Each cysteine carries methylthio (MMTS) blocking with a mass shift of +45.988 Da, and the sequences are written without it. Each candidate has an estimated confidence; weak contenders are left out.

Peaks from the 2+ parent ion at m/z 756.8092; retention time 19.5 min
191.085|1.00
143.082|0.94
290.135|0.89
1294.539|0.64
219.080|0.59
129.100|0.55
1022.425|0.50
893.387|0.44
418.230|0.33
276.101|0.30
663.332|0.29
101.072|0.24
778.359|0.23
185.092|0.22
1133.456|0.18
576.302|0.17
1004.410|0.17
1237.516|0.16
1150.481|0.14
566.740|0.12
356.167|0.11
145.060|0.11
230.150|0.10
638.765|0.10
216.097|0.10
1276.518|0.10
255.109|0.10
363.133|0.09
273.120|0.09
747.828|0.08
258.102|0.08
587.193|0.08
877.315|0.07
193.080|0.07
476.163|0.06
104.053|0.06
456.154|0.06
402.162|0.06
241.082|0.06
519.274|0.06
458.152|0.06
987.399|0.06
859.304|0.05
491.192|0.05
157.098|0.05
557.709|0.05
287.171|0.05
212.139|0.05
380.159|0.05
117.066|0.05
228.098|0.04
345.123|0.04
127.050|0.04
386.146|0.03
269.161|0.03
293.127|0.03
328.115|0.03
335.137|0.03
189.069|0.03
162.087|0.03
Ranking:
* SMGSQEDDSGTKPSS	near certain
Modifications: none
Theoretical neutral mass: 1511.6046 Da
Precursor error: -0.5 ppm
Bond coverage: 12 of 14
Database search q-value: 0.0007
Protein match: COP9 signalosome complex subunit 3 (COPS3, Q5ZJF1)
Location: 407-421
Species: Gallus gallus
Stretches of unproven order: S1-M2
Marked peaks:
* 101.072 = immonium Q
* 104.053 = immonium M
* 117.066 = GS-CO internal
* 127.050 = GS-H2O internal
* 145.060 = GS internal
* 157.098 = PS-CO internal
* 185.092 = PS internal
* 189.069 = MG internal
* 191.085 = a2
* 193.080 = y2
* 212.139 = TK-H2O internal
* 216.097 = SQ internal
* 219.080 = b2
* 230.150 = TK internal
* 255.109 = GSQ-H2O internal
* 269.161 = GTK-H2O internal
* 273.120 = GSQ internal
* 276.101 = b3
* 287.171 = GTK internal
* 290.135 = y3
* 335.137 = a4
* 345.123 = b4-H2O
* 363.133 = b4
* 402.162 = GSQE internal
* 418.230 = y4
* 491.192 = b5
* 519.274 = y5
* 566.740 = y11-H2O++
* 576.302 = y6
* 638.765 = y13-H2O++
* 663.332 = y7
* 778.359 = y8
* 893.387 = y9
* 1004.410 = y10-H2O
* 1022.425 = y10
* 1133.456 = y11-NH3
* 1150.481 = y11
* 1237.516 = y12
* 1276.518 = y13-H2O
* 1294.539 = y13

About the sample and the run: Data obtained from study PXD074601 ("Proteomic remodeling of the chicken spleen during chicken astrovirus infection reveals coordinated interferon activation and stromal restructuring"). Organism: Gallus gallus. Sample conditions: strain: specific-pathogen-free White Leghorn; material: spleen; time: 4 days post-infection. Digested with trypsin. Source instrument: Q Exactive.